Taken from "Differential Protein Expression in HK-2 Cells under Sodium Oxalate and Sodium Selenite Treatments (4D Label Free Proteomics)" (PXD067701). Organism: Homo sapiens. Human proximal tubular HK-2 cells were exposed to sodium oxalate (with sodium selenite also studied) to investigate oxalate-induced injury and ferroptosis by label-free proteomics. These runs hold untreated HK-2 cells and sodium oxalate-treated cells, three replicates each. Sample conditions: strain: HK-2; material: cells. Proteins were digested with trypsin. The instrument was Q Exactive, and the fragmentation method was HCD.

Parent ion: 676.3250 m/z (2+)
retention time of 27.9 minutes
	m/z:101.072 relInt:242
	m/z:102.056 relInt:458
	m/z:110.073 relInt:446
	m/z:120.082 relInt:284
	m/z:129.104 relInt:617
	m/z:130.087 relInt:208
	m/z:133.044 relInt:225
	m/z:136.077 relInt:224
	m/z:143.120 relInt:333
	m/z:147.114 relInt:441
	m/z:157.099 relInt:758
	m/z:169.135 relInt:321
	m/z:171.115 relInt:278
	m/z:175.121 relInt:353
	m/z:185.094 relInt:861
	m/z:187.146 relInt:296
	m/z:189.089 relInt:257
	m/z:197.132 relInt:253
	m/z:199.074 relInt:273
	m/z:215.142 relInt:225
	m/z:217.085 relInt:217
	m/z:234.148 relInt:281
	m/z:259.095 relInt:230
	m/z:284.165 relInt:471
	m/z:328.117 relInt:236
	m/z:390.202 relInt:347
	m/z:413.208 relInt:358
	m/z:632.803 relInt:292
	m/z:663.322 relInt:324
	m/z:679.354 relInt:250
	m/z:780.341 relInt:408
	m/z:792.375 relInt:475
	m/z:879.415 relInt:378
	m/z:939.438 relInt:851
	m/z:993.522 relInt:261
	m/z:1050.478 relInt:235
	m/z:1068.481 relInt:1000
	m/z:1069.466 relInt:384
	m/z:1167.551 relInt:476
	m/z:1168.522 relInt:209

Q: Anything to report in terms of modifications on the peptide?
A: Yes, list carbamidomethylation on C7.

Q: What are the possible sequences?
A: SPVEFEC[Carbamidomethyl]INEK
Confidence: firm

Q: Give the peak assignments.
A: y1 (147.114), y3 (390.202), y5 (663.322), y7 (939.438), y8 (1068.481), y9 (1167.551), y10^2 (632.803), b2 (185.094), b3 (284.165), b4 (413.208), y1-H2O (129.104), y1-NH3 (130.087), y8-H2O (1050.478), a2 (157.099), int PV-CO (169.135), int PV (197.132), Imm-E (102.056), Imm-F (120.082), Imm-C(cam) (133.044)

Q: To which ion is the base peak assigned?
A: m/z 1068.481 is assigned as y8, that is, the last 8 residues (EFECINEK), charge 1+.

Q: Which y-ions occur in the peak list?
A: y1, y3, y5, y7, y8, y9 and y10.

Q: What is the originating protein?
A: Copine-3 (CPNE3, O75131), residues 243 to 253.